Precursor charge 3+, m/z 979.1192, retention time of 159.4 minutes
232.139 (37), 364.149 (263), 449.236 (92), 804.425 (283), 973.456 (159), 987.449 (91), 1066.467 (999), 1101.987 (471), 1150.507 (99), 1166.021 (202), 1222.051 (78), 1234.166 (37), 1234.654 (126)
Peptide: FTDIQKAPGGEGFNHWYHC(+57.02)VVMEGR, 90%
Elemental formula: C131H187N37O37S2; Precursor mass error: +0.9 ppm; Intensity explained: 89%; Bonds covered: 7 of 24; From protein: Pseudouridine synthase (rluB, A0A140FWP7); Protein's organism: Pseudomonas putida; Measured neutral mass: 2934.336 Da
Assigned peaks:
m/z 1066.467: y18++
m/z 1101.987: y19++
m/z 804.425: b7
m/z 364.149: b3
m/z 1166.021: y20++
m/z 973.456: precursor-NH3+++
m/z 1150.507: y9
m/z 987.449: y8
m/z 232.139: y2

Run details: Sample organism: Pseudomonas putida KT2440. Conditions of this sample: strain: PaW85 (KT2440 isogenic); material: whole cells; genotype: wild type; medium: M9 glucose + casamino acids; time: mid-log phase. The protease used was trypsin. Acquisition was done on LTQ Orbitrap XL.